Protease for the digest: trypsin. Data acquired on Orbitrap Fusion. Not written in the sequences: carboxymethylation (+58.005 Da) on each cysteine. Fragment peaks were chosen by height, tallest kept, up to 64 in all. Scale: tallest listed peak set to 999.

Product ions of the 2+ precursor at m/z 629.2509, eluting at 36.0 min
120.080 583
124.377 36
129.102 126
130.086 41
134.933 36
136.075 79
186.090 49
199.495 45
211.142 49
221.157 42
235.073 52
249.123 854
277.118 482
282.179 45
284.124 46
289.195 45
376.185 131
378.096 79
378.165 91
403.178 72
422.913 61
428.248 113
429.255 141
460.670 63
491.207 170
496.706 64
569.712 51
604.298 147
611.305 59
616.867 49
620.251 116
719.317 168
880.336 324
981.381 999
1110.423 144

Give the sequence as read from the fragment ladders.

Precursor record: m/z 629.2509 | charge 2+ | neutral mass 1256.487 Da.

y series, reading in from the C-terminus, initial value water plus a proton (19.018):
y(n) 376.185: +357.167 = a gap, not read here
y(n) 491.207: +115.022 = D
y(n) 604.298: +113.091 = L/I
y(n) 719.317: +115.019 = D
y(n) 880.336: +161.019 = C(+58.01)
y(n) 981.381: +101.045 = T
y(n) 1110.423: +129.042 = E
From the last y ion up to MH+: 147.07 = F

b ladder, read from the N-terminal end, beginning with a proton (1.007):
b2 277.118: +276.111 = possibly E + F (order not shown)
b3 378.165: +101.047 = T

Reading, N- to C-terminus: FETCDLD[357.167] (unresolved stretches are given as masses). L = Leu or Ile.

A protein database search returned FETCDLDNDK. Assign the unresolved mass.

NDK weighs 357.165, for the gap of 357.167.
Its calculated mass is 1256.487 Da, and the precursor gives 1256.487.

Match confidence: 99%
Annotated peaks: imm(F) 120.080, y1-H2O 129.102, y1-NH3 130.086, a2 249.123, b2 277.118, y3 376.185, int TCD 378.096, b3 378.165, y4 491.207, y5 604.298, parent-H2O++ 620.251, y6 719.317, y7 880.336, y8 981.381, y9 1110.423